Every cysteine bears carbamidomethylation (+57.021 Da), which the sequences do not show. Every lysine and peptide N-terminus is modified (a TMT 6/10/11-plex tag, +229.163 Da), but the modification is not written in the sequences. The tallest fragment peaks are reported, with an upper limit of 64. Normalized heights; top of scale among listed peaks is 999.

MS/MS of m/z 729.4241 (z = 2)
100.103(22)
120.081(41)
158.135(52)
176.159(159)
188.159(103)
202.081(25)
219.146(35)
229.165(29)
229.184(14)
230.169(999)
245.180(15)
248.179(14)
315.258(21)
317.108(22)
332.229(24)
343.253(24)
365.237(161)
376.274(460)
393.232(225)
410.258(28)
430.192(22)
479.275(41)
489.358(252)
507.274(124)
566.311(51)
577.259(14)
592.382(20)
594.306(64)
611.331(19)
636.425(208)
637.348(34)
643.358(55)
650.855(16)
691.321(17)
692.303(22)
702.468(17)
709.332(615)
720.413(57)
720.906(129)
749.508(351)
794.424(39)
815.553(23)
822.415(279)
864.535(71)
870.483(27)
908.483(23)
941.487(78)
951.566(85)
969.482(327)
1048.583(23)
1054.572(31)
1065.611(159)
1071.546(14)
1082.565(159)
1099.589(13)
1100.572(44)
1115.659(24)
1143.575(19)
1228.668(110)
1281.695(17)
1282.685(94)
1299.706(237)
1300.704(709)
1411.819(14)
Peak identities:
- 376.274: y1+
- 489.358: y2+
- 636.425: y3+
- 749.508: y4+
- 864.535: y5+
- 951.566: y6+
- 1065.611: y7+
- 393.232: b1+
- 507.274: b2+
- 594.306: b3+
- 709.332: b4+
- 822.415: b5+
- 969.482: b6+
- 1082.565: b7+
- 1048.583: y7-NH3+
- 691.321: b4-H2O+
- 692.303: b4-NH3+
- 365.237: a1+
- 479.275: a2+
- 566.311: a3+
- 794.424: a5+
- 941.487: a6+
- 1054.572: a7+
- 720.413: prec-H2O++
- 720.906: prec-NH3++
- 202.081: int NS
- 317.108: int NSD
- 430.192: int NSDL
- 120.081: imm F
- 230.169: tag ion
Candidates:
1. YNSDLFLK, almost certain, 99%
Modified residues: only the fixed ones; Matched intensity: 71%; Backbone bonds with an ion: 7 of 7; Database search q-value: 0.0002; Order not fixed by the main ion series: none

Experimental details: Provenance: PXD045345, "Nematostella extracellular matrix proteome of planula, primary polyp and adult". Species: Nematostella vectensis. Protein cleavage by trypsin. Source instrument: Q Exactive.